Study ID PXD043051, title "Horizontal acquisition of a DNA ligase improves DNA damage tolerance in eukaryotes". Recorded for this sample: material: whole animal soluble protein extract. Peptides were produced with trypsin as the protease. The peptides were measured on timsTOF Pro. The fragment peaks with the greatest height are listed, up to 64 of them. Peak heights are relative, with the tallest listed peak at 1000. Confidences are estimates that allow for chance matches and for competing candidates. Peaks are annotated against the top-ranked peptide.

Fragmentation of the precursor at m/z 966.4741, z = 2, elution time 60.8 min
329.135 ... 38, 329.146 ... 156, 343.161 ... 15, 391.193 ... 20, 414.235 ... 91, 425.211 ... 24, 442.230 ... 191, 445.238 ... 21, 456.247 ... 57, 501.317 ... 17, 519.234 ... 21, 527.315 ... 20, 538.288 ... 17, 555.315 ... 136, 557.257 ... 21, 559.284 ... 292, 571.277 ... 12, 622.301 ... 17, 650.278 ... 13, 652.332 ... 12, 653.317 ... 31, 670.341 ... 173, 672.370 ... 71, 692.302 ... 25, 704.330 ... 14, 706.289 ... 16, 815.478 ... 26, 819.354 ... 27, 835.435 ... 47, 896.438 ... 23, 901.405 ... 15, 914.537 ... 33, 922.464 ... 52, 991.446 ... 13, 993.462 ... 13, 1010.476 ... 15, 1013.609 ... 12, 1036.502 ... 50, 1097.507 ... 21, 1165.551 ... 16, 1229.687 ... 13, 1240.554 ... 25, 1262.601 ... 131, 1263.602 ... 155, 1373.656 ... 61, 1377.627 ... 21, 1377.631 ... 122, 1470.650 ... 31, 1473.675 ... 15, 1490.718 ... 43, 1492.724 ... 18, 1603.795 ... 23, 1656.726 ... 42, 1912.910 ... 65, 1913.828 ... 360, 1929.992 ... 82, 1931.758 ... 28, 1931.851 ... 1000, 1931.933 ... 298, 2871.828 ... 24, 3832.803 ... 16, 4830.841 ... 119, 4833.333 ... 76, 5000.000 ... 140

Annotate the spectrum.
391.193 = y3+ +SER, 559.284 = y5+ +PA, 672.370 = y6+ +L, 835.435 = y7+ +Y, 922.464 = y8+ +S, 1036.502 = y9+ +N, 1165.551 = y10+ +E, 1262.601 = y11+ +P, 1377.627 = y12+ +D, 1490.718 = y13+ +I, 1603.795 = y14+ +I, 329.146 = b3+ +VND, 442.230 = b4+ +I, 555.315 = b5+ +I, 670.341 = b6+ +D, 896.438 = b8+ +PE, 1010.476 = b9+ +N, 1097.507 = b10+ +S, 1373.656 = b12+ +YL, 1473.675 = y13-NH3+, 538.288 = b5-NH3+, 652.332 = b6-H2O+, 653.317 = b6-NH3+, 993.462 = b9-NH3+, 414.235 = a4+, 527.315 = a5+, 1931.933 = prec+, 343.161 = internal-NDI, 456.247 = internal-NDII, 704.330 = internal-PENSYL, 1263.602 = y11+ iso1

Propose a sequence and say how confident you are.
1. VNDIIDPENSYLPASER | confident, 99%

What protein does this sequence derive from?
MANSC domain-containing protein (XAT740_LOCUS9590, A0A814BTL0, Adineta ricciae), residues 31 to 47 (shared; other genes: 2).

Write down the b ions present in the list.
b3, b4, b5, b6, b8, b9, b10 and b12.

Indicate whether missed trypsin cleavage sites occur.
There are none.